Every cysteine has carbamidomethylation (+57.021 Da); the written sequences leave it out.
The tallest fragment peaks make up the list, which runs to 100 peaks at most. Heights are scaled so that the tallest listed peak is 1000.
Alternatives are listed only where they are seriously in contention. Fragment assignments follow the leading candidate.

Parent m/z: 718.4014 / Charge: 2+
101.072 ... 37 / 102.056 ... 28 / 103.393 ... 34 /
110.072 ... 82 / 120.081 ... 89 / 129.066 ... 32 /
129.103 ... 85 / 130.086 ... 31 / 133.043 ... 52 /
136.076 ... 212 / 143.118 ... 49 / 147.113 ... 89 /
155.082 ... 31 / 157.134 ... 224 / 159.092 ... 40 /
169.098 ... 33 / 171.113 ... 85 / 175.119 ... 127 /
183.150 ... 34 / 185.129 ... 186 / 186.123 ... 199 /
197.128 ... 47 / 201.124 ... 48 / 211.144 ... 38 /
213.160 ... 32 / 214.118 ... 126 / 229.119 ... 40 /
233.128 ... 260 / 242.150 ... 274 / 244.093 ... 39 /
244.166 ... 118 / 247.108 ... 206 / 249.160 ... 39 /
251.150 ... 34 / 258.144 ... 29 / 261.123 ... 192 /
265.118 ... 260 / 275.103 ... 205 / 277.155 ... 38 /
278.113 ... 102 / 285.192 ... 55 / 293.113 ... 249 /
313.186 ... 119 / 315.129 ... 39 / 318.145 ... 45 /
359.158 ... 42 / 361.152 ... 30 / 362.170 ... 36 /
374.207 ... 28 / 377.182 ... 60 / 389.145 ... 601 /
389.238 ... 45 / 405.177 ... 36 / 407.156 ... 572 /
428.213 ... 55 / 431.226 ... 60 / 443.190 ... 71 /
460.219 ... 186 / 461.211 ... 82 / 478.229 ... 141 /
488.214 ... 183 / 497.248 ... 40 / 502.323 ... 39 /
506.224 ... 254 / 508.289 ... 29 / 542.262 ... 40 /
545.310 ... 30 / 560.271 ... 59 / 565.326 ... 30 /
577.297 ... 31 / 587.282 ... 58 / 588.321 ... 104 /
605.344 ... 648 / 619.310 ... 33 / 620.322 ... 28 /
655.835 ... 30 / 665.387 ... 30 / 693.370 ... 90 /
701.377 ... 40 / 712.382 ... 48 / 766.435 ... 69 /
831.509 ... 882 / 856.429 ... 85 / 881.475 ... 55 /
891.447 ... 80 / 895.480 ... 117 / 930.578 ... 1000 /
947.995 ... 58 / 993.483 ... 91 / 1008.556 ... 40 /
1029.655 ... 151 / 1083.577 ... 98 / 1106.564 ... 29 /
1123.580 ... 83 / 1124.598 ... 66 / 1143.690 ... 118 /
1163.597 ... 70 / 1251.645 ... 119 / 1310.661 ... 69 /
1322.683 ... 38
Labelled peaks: 930.578 [y8], 831.509 [y7], 605.344 [y5], 389.145 [b3-H2O], 407.156 [b3], 265.118 [a2], 506.224 [b4], 293.113 [b2], 136.076 [imm. Y], 275.103 [b2-H2O], 186.123 [internal-NV-CO], 488.214 [b4-H2O], 1029.655 [y9], 478.229 [a4], 175.119 [y1], 214.118 [internal-NV], 313.186 [internal-NVV], 1143.690 [y10], 588.321 [y5-NH3], 278.113 [internal-YN], 377.182 [internal-YNV], 431.226 [internal-LPGY], 587.282 [b5-H2O], 318.145 [internal-PGY], 249.160 [internal-YL-CO], 277.155 [internal-YL], 211.144 [internal-LP], 183.150 [internal-LP-CO], 213.160 [internal-VI], 155.082 [internal-PG], 508.289 [y4], 102.056 [a1]
Match: EYNVVILPGYLR
Match confidence: 99%
Modified residues: none
Formula: C68H106N16O18
Protein match: Uncharacterized protein (PSYICH_LOCUS14317, A0A9P0GLI4)
Protein positions: 269-280
Taxon: Psylliodes chrysocephalus
Measured neutral mass: 1434.788 Da

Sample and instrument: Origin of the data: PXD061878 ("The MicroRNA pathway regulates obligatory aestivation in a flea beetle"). The sample was prepared from Psylliodes chrysocephalus. Sample conditions: material: whole body, adult females (pool of 4). The peptides come from proteins digested with trypsin. Fragmentation: HCD; instrument: Q Exactive.